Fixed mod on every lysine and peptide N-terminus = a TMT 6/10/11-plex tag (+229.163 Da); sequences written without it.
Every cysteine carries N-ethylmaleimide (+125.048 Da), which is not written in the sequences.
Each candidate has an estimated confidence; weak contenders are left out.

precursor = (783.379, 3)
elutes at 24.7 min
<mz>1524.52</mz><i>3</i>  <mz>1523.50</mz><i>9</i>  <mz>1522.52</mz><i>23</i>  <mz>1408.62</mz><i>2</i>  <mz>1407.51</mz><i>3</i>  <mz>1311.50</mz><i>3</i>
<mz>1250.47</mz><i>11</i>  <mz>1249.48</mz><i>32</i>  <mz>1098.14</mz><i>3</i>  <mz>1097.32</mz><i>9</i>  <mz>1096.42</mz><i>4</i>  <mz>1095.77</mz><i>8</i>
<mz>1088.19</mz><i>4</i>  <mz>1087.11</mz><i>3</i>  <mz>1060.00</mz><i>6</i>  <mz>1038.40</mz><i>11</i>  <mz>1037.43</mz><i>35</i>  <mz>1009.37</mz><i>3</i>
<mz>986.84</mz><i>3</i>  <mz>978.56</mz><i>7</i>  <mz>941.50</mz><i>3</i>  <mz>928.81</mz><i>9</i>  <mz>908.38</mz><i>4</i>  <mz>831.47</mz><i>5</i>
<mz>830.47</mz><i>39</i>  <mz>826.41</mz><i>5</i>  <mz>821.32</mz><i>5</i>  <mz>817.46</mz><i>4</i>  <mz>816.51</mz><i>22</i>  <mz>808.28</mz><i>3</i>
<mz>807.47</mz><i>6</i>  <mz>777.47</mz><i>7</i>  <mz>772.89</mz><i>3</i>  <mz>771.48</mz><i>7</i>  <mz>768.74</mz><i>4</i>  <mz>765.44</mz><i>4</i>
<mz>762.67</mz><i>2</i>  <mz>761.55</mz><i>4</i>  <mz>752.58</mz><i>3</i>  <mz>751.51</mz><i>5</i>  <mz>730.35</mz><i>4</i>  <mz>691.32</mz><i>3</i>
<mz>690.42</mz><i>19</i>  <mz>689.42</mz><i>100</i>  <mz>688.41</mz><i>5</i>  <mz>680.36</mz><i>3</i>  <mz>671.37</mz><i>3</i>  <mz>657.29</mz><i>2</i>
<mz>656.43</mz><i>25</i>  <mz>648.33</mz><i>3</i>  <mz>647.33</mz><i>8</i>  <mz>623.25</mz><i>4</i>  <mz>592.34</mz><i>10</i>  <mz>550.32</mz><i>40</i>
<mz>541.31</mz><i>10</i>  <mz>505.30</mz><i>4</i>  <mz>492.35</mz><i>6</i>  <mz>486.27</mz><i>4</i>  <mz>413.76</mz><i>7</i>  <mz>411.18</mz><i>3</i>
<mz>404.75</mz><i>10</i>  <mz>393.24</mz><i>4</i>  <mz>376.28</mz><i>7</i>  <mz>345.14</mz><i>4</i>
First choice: YVSTCEPDGTDHPSEK
Assignment confidence: 99%
Next best: nothing close
Elemental formula: C95[13C]8H156N22[15N]2O36S; Monoisotopic mass: 2347.1044 Da; Bonds covered: 12 of 15; Precursor neutral mass: 2347.115 Da; Residues the ladder does not order: S3-T4, P7-D8, G9-T10
Matched peaks:
m/z 376.28: y1
m/z 393.24: b1
m/z 413.76: y5 2+
m/z 492.35: b2
m/z 505.30: y2
m/z 541.31: y8-H2O 2+
m/z 550.32: y8 2+
m/z 592.34: y3
m/z 656.43: y10 2+
m/z 671.37: y4-H2O
m/z 680.36: b4
m/z 689.42: y4
m/z 690.42: y4 isotope
m/z 821.32: b12-H2O 2+
m/z 826.41: y5
m/z 830.47: b12 2+
m/z 908.38: b5
m/z 928.81: y14 2+
m/z 941.50: y6
m/z 986.84: b15 2+
m/z 1037.43: b6
m/z 1038.40: b6 isotope
m/z 1249.48: b8
m/z 1250.47: b8 isotope
m/z 1311.50: y10
m/z 1407.51: b10
m/z 1408.62: b10 isotope
m/z 1522.52: b11
m/z 1523.50: b11 isotope

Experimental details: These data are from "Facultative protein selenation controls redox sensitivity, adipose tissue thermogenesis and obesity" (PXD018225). Sample: Mus musculus. Protease for the digest: trypsin. Note that the data were acquired on LTQ Orbitrap Velos with CID fragmentation. Fragment tolerance: 0.5 m/z.